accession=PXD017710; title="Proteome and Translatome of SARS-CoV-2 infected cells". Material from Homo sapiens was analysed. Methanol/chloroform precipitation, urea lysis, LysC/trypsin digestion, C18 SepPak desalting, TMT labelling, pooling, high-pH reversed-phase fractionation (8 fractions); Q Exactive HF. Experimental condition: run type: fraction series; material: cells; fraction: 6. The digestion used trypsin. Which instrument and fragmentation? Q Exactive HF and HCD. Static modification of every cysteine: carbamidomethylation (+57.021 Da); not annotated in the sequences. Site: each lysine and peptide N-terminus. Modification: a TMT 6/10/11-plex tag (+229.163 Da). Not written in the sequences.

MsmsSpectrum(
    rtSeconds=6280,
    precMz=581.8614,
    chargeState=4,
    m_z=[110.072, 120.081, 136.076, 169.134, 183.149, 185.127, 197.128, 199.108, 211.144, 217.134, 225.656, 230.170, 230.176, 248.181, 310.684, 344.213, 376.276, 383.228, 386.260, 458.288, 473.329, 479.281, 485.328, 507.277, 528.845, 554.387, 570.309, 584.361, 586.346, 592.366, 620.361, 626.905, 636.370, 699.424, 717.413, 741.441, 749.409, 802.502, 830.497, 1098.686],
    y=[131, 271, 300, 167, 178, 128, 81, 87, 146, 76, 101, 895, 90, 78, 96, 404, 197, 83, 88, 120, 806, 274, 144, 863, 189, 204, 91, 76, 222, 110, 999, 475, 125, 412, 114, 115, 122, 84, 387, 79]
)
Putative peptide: NYLPLLEPVKPEPK
Estimated probability: 0.99
Mods: only the fixed ones; Chemical formula: C102[13C]12H185N20[15N]3O27; Calculated monoisotopic mass: 2323.4124 Da; Precursor mass error: +1.8 ppm; Explained intensity: 77%; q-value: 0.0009; Species: Homo sapiens; Measured neutral mass: 2323.416 Da
Assigned peaks: y(1) = 376.276 | y(2) = 473.329 | y(4) = 699.424 | y(5)^2 = 528.845 | y(7)^2 = 626.905 | b(1) = 344.213 | b(2) = 507.277 | b(3) = 620.361 | b(4) = 717.413 | b(5) = 830.497 | y(3)-H2O = 584.361 | a(2) = 479.281 | a(3) = 592.366 | a(5) = 802.502 | internal PV-CO = 169.134 | internal LP-CO = 183.149 | internal PV = 197.128 | internal LP = 211.144 | internal PVK = 554.387 | immonium Y = 136.076 | cleaved tag = 230.170